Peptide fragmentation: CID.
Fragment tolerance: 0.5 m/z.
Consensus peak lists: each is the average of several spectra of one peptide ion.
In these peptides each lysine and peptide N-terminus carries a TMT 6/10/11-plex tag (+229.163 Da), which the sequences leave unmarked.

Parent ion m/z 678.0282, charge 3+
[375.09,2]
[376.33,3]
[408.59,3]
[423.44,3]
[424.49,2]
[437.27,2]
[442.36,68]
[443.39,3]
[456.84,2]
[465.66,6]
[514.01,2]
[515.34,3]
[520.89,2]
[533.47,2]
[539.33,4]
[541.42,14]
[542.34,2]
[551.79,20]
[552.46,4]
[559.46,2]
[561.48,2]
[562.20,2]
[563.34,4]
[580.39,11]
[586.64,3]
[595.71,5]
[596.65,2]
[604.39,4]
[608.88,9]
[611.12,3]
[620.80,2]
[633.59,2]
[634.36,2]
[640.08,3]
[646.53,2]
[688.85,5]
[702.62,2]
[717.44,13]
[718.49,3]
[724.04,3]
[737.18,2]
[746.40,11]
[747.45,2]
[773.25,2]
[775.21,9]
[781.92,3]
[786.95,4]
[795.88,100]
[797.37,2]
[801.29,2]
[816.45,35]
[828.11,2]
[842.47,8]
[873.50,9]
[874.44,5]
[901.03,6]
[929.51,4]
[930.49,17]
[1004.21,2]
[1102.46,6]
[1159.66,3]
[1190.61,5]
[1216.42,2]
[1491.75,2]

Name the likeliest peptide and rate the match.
{"DSTALVGGPYWDVPLGR": "99%"}

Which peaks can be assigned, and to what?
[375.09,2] [unassigned]
[376.33,3] [unassigned]
[408.59,3] [unassigned]
[423.44,3] [unassigned]
[424.49,2] [unassigned]
[437.27,2] [unassigned]
[442.36,68] [y4]
[443.39,3] [y4 iso1]
[456.84,2] [b8-H2O^2]
[465.66,6] [unassigned]
[514.01,2] [unassigned]
[515.34,3] [b3-H2O]
[520.89,2] [unassigned]
[533.47,2] [unassigned]
[539.33,4] [unassigned]
[541.42,14] [y5]
[542.34,2] [y5 iso1]
[551.79,20] [y9^2]
[552.46,4] [unassigned]
[559.46,2] [unassigned]
[561.48,2] [unassigned]
[562.20,2] [unassigned]
[563.34,4] [unassigned]
[580.39,11] [y10^2]
[586.64,3] [unassigned]
[595.71,5] [unassigned]
[596.65,2] [unassigned]
[604.39,4] [b4]
[608.88,9] [y11^2]
[611.12,3] [unassigned]
[620.80,2] [unassigned]
[633.59,2] [unassigned]
[634.36,2] [unassigned]
[640.08,3] [unassigned]
[646.53,2] [unassigned]
[688.85,5] [b11^2]
[702.62,2] [unassigned]
[717.44,13] [b5]
[718.49,3] [b5 iso1]
[724.04,3] [unassigned]
[737.18,2] [unassigned]
[746.40,11] [b12^2]
[747.45,2] [unassigned]
[773.25,2] [unassigned]
[775.21,9] [unassigned]
[781.92,3] [unassigned]
[786.95,4] [b13-H2O^2]
[795.88,100] [b13^2]
[797.37,2] [unassigned]
[801.29,2] [unassigned]
[816.45,35] [b6]
[828.11,2] [unassigned]
[842.47,8] [y7]
[873.50,9] [b7]
[874.44,5] [b7 iso1]
[901.03,6] [b15^2]
[929.51,4] [b16^2]
[930.49,17] [b8]
[1004.21,2] [unassigned]
[1102.46,6] [y9]
[1159.66,3] [y10]
[1190.61,5] [b10]
[1216.42,2] [unassigned]
[1491.75,2] [b12]

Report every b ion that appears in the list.
b4, b5, b6, b7, b8, b10, b11, b12, b13, b15 and b16.